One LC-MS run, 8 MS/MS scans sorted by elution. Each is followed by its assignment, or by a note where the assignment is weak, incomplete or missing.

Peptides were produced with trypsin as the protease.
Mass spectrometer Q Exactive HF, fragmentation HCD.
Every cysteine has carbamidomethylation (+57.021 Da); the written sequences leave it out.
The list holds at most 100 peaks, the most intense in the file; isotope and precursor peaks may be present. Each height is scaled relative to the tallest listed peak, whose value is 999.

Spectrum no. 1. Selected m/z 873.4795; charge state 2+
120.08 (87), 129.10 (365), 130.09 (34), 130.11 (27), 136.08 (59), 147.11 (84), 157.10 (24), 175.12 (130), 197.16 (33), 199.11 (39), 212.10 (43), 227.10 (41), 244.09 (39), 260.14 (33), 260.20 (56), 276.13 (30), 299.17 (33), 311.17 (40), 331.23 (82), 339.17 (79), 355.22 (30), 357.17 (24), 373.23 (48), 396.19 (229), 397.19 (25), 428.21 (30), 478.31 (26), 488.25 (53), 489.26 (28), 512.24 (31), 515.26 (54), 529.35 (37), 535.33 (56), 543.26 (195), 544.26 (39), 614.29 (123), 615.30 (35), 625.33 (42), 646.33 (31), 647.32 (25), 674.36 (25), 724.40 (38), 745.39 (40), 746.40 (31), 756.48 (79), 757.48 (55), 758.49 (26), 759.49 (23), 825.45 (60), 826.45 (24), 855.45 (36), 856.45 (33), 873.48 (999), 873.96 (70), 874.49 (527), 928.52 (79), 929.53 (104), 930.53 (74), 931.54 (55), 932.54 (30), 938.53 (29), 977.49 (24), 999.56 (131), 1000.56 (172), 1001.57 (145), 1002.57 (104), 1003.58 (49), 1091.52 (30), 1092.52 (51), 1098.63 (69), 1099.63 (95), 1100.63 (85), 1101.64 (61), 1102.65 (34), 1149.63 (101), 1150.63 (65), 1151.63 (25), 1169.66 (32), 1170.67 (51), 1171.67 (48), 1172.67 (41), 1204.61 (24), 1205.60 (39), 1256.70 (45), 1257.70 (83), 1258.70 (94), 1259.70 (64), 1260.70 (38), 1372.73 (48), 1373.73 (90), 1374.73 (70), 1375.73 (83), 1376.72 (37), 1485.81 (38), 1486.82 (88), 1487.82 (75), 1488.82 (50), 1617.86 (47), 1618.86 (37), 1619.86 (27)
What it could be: {"KMLDSAVAGDNIGALLR as its M+2 isotope": "99%"}
What each peak is: [(175.12, "y1"), (244.09, "int. AGD"), (260.14, "b2"), (299.17, "int. AVAG"), (355.22, "b3-H2O"), (373.23, "b3"), (488.25, "b4"), (489.26, "b4 M+1"), (529.35, "y5"), (543.26, "b11-NH3++"), (646.33, "b6"), (745.39, "b7"), (746.40, "b7 M+1"), (756.48, "y7"), (757.48, "y7 M+1"), (758.49, "y7 M+2"), (759.49, "y7 M+3"), (928.52, "y9"), (929.53, "y9 M+1"), (930.53, "y9 M+2"), (931.54, "y9 M+3"), (999.56, "y10"), (1000.56, "y10 M+1"), (1001.57, "y10 M+2"), (1002.57, "y10 M+3"), (1098.63, "y11"), (1099.63, "y11 M+1"), (1100.63, "y11 M+2"), (1101.64, "y11 M+3"), (1169.66, "y12"), (1170.67, "y12 M+1"), (1171.67, "y12 M+2"), (1172.67, "y12 M+3"), (1256.70, "y13"), (1257.70, "y13 M+1"), (1258.70, "y13 M+2"), (1259.70, "y13 M+3")]

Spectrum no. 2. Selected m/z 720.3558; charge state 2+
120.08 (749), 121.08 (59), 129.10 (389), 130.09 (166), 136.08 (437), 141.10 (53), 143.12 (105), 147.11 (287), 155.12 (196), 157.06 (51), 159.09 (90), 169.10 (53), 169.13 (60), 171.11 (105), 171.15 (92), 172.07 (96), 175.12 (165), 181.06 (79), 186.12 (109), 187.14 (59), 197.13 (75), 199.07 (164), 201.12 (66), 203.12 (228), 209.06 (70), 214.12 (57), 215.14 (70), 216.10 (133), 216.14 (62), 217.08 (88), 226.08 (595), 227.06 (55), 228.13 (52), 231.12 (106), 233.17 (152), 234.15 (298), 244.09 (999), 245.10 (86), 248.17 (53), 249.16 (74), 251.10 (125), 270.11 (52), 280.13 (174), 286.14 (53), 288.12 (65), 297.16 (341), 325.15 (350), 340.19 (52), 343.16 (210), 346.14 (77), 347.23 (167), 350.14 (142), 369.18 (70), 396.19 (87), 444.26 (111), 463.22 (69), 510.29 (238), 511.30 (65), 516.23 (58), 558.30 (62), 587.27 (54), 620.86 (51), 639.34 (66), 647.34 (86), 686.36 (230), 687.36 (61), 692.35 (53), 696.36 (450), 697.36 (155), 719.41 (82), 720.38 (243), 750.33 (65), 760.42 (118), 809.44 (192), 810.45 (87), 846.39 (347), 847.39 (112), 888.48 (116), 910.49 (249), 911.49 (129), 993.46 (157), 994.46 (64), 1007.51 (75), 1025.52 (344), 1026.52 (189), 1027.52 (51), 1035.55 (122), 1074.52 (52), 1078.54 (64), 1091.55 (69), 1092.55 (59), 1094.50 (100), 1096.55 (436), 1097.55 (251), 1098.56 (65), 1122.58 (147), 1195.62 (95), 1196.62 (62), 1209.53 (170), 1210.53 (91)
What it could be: {"ENVADTLGEYLSK as its M+1 isotope": "99%"}
What each peak is: [(129.10, "y1-H2O"), (130.09, "y1-NH3"), (136.08, "Y immonium"), (143.12, "int. VA-CO"), (147.11, "y1"), (171.11, "int. VA"), (186.12, "int. NV-CO"), (187.14, "int. TL-CO"), (197.13, "int. TL-H2O"), (199.07, "int. DT-H2O"), (201.12, "int. LS"), (214.12, "int. NV"), (215.14, "int. TL"), (216.10, "a2"), (216.14, "y2-H2O"), (217.08, "int. DT"), (226.08, "b2-H2O"), (234.15, "y2"), (244.09, "b2"), (245.10, "b2 M+1"), (270.11, "int. ADT-H2O"), (286.14, "int. VAD"), (288.12, "int. ADT"), (325.15, "b3-H2O"), (343.16, "b3"), (347.23, "y3"), (350.14, "int. GEY"), (396.19, "b4-H2O"), (463.22, "int. LGEY"), (510.29, "y4"), (511.30, "y4 M+1"), (639.34, "y5"), (696.36, "y6"), (697.36, "y6 M+1"), (809.44, "y7"), (810.45, "y7 M+1"), (910.49, "y8"), (911.49, "y8 M+1"), (1007.51, "y9-H2O"), (1025.52, "y9"), (1026.52, "y9 M+1"), (1027.52, "y9 M+2"), (1078.54, "y10-H2O"), (1096.55, "y10"), (1097.55, "y10 M+1"), (1098.56, "y10 M+2"), (1195.62, "y11"), (1196.62, "y11 M+1")]

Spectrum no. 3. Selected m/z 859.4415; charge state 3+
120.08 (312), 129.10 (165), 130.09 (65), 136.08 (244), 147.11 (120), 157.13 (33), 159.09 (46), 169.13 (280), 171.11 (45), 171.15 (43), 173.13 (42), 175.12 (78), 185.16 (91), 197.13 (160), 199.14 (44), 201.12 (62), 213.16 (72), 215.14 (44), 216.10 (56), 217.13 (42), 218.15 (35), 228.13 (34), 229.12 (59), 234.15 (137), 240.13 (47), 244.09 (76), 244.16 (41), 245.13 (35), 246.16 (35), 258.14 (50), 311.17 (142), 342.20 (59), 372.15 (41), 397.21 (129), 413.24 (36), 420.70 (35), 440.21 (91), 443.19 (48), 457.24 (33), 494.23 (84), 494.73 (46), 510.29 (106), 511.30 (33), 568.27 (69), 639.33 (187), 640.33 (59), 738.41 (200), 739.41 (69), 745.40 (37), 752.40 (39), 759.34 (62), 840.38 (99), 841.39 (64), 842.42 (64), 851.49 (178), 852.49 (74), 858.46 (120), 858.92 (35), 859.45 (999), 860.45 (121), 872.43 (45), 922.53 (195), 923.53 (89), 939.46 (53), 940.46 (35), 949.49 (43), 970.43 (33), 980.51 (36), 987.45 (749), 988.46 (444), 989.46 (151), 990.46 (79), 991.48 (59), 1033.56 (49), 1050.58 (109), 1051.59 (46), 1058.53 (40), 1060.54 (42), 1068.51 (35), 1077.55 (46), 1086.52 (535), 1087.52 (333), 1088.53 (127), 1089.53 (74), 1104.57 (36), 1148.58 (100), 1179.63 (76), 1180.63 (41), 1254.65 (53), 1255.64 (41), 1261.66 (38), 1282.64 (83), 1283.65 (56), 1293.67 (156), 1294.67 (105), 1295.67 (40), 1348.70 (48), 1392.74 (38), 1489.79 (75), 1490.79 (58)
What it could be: {"FPNRDEIDVPVNEQAIVELYSK as its M+1 isotope": "99%"}
What each peak is: [(120.08, "F immonium"), (129.10, "y1-H2O"), (130.09, "y1-NH3"), (136.08, "Y immonium"), (147.11, "y1"), (169.13, "int. VP-CO"), (185.16, "int. IV-CO"), (197.13, "int. VP"), (201.12, "int. ID-CO"), (213.16, "int. IV"), (216.10, "int. NE-CO"), (217.13, "a2"), (229.12, "int. ID"), (234.15, "y2"), (244.09, "int. NE"), (245.13, "b2"), (311.17, "int. PVN"), (342.20, "int. IVE"), (397.21, "y3"), (413.24, "int. AIVE"), (443.19, "int. NEQA"), (494.23, "b8++"), (494.73, "b8++ M+1"), (510.29, "y4"), (511.30, "y4 M+1"), (568.27, "int. PVNEQ"), (639.33, "y5"), (640.33, "y5 M+1"), (738.41, "y6"), (739.41, "y6 M+1"), (745.40, "y13++"), (759.34, "b6"), (851.49, "y7"), (852.49, "y7 M+1"), (872.43, "b7"), (922.53, "y8"), (923.53, "y8 M+1"), (970.43, "b8-NH3"), (987.45, "b8"), (988.46, "b8 M+1"), (989.46, "b8 M+2"), (990.46, "b8 M+3"), (1033.56, "y9-NH3"), (1050.58, "y9"), (1051.59, "y9 M+1"), (1058.53, "a9"), (1068.51, "b9-H2O"), (1086.52, "b9"), (1087.52, "b9 M+1"), (1088.53, "b9 M+2"), (1089.53, "b9 M+3"), (1179.63, "y10"), (1180.63, "y10 M+1"), (1254.65, "a11"), (1255.64, "a11 M+1"), (1282.64, "b11"), (1283.65, "b11 M+1"), (1293.67, "y11"), (1294.67, "y11 M+1"), (1295.67, "y11 M+2"), (1392.74, "y12"), (1489.79, "y13"), (1490.79, "y13 M+1")]

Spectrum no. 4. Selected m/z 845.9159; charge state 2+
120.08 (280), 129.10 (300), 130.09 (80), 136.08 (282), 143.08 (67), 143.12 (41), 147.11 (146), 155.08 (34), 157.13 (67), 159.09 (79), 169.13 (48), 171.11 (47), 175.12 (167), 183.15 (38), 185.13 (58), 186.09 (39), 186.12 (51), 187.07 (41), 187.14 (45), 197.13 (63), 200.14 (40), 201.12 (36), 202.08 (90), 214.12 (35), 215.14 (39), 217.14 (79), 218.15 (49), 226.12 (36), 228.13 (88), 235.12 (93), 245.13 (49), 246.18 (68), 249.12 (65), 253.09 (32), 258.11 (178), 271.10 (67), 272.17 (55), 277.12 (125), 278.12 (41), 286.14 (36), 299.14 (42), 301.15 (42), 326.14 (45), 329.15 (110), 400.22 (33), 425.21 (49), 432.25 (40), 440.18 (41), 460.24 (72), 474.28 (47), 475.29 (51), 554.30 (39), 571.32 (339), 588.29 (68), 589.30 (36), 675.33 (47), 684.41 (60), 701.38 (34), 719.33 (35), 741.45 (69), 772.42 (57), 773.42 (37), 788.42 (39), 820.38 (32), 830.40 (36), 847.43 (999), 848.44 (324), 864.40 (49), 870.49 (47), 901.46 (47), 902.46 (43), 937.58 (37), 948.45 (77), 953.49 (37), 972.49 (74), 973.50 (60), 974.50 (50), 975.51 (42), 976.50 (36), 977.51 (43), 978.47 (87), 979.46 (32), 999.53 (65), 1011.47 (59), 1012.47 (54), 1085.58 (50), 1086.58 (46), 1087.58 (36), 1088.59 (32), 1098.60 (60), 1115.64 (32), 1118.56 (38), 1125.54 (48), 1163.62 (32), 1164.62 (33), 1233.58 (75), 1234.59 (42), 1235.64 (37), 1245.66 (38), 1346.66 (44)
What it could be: {"FEYYLAEAIGCPVR as its M+3 isotope": "99%"}
What each peak is: [(120.08, "F immonium"), (136.08, "Y immonium"), (175.12, "y1"), (249.12, "a2"), (277.12, "b2"), (278.12, "b2 M+1"), (588.29, "y5"), (589.30, "y5 M+1"), (701.38, "y6"), (772.42, "y7"), (773.42, "y7 M+1"), (901.46, "y8"), (902.46, "y8 M+1"), (972.49, "y9"), (973.50, "y9 M+1"), (974.50, "y9 M+2"), (975.51, "y9 M+3"), (1085.58, "y10"), (1086.58, "y10 M+1"), (1087.58, "y10 M+2"), (1088.59, "y10 M+3")]

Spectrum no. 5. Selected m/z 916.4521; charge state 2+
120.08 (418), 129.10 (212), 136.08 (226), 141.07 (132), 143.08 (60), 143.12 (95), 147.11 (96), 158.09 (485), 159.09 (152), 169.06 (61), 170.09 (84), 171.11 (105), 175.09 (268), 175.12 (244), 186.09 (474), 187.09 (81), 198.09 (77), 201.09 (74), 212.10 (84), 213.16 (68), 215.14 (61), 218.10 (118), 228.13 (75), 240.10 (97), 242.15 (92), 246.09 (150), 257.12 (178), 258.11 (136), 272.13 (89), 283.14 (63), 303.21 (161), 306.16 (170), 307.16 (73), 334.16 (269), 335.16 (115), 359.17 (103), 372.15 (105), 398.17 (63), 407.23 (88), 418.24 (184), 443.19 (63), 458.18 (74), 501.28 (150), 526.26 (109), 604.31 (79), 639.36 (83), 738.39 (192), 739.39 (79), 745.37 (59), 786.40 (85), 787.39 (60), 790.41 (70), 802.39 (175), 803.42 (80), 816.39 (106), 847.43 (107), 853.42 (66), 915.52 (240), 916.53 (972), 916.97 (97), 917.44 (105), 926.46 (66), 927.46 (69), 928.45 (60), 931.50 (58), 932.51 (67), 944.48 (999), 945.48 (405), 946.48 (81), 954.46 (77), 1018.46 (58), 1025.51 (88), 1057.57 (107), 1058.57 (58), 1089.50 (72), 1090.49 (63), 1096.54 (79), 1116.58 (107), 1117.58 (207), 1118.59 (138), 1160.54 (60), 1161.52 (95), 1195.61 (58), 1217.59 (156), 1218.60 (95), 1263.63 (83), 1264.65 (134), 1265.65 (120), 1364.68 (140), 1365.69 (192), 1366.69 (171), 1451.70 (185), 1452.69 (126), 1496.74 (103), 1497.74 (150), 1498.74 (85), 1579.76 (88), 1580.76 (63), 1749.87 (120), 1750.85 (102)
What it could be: {"FWMTFGQEYLTHLR as its M+3 isotope": "70%", "something else": "30%"}
What each peak is: [(120.08, "F immonium"), (136.08, "Y immonium"), (158.09, "y1-NH3"), (159.09, "W immonium"), (175.12, "y1"), (306.16, "a2"), (307.16, "a2 M+1"), (334.16, "b2"), (335.16, "b2 M+1"), (931.50, "y7"), (932.51, "y7 M+1"), (1116.58, "y9"), (1117.58, "y9 M+1"), (1118.59, "y9 M+2"), (1263.63, "y10"), (1364.68, "y11"), (1365.69, "y11 M+1"), (1366.69, "y11 M+2")]

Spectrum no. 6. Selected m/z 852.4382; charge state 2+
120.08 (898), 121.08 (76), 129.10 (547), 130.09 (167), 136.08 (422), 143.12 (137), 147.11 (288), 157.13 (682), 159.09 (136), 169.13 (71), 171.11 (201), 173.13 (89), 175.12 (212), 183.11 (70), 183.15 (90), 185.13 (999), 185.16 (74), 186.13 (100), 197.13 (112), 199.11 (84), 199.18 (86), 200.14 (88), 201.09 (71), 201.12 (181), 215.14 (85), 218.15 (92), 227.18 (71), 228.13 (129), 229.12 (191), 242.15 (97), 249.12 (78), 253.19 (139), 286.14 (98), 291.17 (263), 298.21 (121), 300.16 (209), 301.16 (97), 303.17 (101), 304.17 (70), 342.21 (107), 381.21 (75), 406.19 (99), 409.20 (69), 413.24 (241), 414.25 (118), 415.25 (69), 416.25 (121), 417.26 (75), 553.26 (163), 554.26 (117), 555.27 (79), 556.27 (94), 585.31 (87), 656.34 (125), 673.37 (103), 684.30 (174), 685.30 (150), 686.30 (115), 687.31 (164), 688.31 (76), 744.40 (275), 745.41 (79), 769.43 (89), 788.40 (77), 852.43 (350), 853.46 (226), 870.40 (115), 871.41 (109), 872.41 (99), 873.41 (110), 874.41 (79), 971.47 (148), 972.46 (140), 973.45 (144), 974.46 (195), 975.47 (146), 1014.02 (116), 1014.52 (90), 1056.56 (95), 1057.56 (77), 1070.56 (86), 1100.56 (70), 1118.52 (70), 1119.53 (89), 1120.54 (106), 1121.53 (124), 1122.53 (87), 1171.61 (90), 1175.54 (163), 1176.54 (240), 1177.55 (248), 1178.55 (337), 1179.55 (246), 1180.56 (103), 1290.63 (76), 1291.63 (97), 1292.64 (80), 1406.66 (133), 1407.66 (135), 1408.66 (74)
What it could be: {"LALDLGFTSVMFDGSK as its M+3 isotope": "99%"}
What each peak is: [(120.08, "F immonium"), (121.08, "F immonium M+1"), (129.10, "y1-H2O"), (130.09, "y1-NH3"), (147.11, "y1"), (157.13, "a2"), (185.13, "b2"), (186.13, "b2 M+1"), (286.14, "int. DLG"), (291.17, "y3"), (298.21, "b3"), (300.16, "int. ALD"), (301.16, "int. ALD M+1"), (342.21, "int. LDL"), (406.19, "y4"), (413.24, "b4"), (414.25, "b4 M+1"), (415.25, "b4 M+2"), (553.26, "y5"), (554.26, "y5 M+1"), (555.27, "y5 M+2"), (556.27, "y5 M+3"), (684.30, "y6"), (685.30, "y6 M+1"), (686.30, "y6 M+2"), (687.31, "y6 M+3"), (870.40, "y8"), (871.41, "y8 M+1"), (872.41, "y8 M+2"), (873.41, "y8 M+3"), (971.47, "y9"), (1118.52, "y10"), (1119.53, "y10 M+1"), (1120.54, "y10 M+2"), (1121.53, "y10 M+3"), (1175.54, "y11"), (1176.54, "y11 M+1"), (1177.55, "y11 M+2"), (1178.55, "y11 M+3")]

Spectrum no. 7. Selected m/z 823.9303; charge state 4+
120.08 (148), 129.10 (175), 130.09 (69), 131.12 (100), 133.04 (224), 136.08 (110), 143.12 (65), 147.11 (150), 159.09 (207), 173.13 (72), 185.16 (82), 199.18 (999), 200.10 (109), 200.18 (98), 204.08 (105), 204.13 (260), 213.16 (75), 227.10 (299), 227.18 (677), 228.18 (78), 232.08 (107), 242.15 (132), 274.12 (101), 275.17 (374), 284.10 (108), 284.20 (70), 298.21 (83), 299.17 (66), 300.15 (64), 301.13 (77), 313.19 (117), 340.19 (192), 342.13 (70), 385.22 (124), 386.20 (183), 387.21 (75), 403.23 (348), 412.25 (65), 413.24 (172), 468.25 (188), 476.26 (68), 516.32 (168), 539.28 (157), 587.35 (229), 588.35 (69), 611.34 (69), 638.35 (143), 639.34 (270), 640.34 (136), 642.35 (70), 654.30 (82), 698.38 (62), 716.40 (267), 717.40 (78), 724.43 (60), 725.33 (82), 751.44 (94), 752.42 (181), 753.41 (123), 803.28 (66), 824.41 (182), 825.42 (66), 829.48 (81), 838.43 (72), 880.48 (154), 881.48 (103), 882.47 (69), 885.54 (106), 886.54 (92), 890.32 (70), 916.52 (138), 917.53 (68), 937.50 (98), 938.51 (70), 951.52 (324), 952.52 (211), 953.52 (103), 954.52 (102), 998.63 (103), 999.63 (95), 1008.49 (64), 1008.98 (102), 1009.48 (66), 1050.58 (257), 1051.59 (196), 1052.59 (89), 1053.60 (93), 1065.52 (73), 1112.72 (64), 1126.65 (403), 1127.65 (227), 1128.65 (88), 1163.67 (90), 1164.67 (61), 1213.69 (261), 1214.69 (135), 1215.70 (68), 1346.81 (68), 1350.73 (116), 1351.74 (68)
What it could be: {"ILADPEIQAVLICASTDMHSPLSIEAIQAGK as its M+1 isotope": "99%"}
What each peak is: [(129.10, "y1-H2O"), (130.09, "y1-NH3"), (133.04, "C(cam) immonium"), (147.11, "y1"), (185.16, "int. VL-CO"), (199.18, "a2"), (200.10, "int. QA"), (200.18, "a2 M+1"), (204.08, "int. CA-CO"), (204.13, "y2"), (213.16, "int. VL"), (227.10, "int. PE"), (227.18, "b2"), (228.18, "b2 M+1"), (232.08, "int. CA"), (242.15, "int. IQ"), (274.12, "int. IC"), (275.17, "y3"), (284.20, "int. AVL"), (298.21, "b3"), (299.17, "int. QAV"), (300.15, "int. LAD"), (313.19, "int. IQA"), (340.19, "int. PEI"), (342.13, "int. DPE"), (385.22, "y4-H2O"), (386.20, "y4-NH3"), (387.21, "int. LIC"), (403.23, "y4"), (412.25, "int. IQAV"), (413.24, "b4"), (468.25, "int. PEIQ"), (516.32, "y5"), (539.28, "int. PEIQA"), (587.35, "y6"), (588.35, "y6 M+1"), (611.34, "a6"), (638.35, "int. PEIQAV"), (639.34, "b6"), (640.34, "b6 M+1"), (698.38, "y7-H2O"), (716.40, "y7"), (717.40, "y7 M+1"), (724.43, "a7"), (752.42, "b7"), (829.48, "y8"), (880.48, "b8"), (881.48, "b8 M+1"), (951.52, "b9"), (952.52, "b9 M+1"), (953.52, "b9 M+2"), (954.52, "b9 M+3"), (1008.49, "y19++"), (1008.98, "y19++ M+1"), (1009.48, "y19++ M+2"), (1050.58, "b10"), (1051.59, "b10 M+1"), (1052.59, "b10 M+2"), (1053.60, "b10 M+3"), (1126.65, "y11"), (1127.65, "y11 M+1"), (1128.65, "y11 M+2"), (1163.67, "b11"), (1164.67, "b11 M+1"), (1213.69, "y12"), (1214.69, "y12 M+1"), (1215.70, "y12 M+2"), (1350.73, "y13"), (1351.74, "y13 M+1")]

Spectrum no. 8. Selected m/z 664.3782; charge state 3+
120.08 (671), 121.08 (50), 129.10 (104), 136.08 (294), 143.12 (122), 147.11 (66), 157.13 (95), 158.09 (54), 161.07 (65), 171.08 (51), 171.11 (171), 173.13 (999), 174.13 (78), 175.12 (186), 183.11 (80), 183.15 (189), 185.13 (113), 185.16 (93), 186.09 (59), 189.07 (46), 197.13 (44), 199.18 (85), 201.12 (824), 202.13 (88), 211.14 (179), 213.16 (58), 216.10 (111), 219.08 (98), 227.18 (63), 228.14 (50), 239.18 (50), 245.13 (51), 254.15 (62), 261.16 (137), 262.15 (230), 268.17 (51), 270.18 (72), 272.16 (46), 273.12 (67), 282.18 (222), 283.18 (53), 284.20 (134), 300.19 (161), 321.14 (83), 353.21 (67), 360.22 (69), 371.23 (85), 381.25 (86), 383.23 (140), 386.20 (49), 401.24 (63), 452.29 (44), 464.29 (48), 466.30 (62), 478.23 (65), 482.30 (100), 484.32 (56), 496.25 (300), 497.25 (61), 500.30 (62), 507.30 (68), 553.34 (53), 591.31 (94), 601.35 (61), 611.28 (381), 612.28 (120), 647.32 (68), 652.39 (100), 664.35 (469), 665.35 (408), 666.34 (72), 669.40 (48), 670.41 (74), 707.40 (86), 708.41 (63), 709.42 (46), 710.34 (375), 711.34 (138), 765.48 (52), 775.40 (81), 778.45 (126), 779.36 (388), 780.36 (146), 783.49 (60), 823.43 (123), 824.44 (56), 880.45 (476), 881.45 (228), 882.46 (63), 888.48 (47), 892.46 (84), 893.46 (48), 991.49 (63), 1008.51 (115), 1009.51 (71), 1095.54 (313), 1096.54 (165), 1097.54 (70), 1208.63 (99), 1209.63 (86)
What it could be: {"LGIPLAVSMAGTVASLFVGGK as its M+3 isotope": "90%"}
What each peak is: [(120.08, "F immonium"), (121.08, "F immonium M+1"), (129.10, "y1-H2O"), (143.12, "a2"), (147.11, "y1"), (171.11, "b2"), (254.15, "y5++"), (261.16, "y3"), (284.20, "b3"), (360.22, "y4"), (381.25, "b4"), (507.30, "y5"), (707.40, "y7"), (778.45, "y8")]